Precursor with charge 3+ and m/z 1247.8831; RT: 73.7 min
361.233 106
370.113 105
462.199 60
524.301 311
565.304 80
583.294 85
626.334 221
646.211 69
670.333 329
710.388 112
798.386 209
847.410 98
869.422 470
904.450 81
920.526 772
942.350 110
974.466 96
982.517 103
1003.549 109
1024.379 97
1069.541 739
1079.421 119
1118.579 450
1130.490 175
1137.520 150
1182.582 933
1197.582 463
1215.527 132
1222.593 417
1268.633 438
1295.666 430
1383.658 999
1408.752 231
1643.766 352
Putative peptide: EEEEEEEDDDEEEKAPVTLLDAQSLAQSFFNR
How sure: 90%
Modifications: none; Molecular formula: C157H237N39O67; Monoisotopic mass: 3740.6337 Da; Precursor mass error: -1.7 ppm; Bond coverage: 10 of 31; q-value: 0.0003; Species: Homo sapiens; Measured neutral mass: 3740.627 Da
Labelled peaks: y4 at 583.29, y5 at 670.33, y6 at 798.39, y7 at 869.42, y8 at 982.52, y9 at 1069.54, y10 at 1197.58, y11 at 1268.63, y12 at 1383.66, b5 at 646.21

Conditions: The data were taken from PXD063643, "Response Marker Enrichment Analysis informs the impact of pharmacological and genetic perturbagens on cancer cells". Species: Homo sapiens. This study builds and validates an enrichment method, Response Marker Enrichment Analysis, for inferring the effects of drugs on cancer cells from proteomics data. In this phosphoproteomics set, three acute myeloid leukaemia cell lines (P31/FUJ, MV4-11, HL-60) were treated with cytarabine for 2, 6 or 24 hours or left as controls, in triplicate, to build compound activity marker signatures. Protein cleavage by trypsin. The instrument in this experiment was Q Exactive.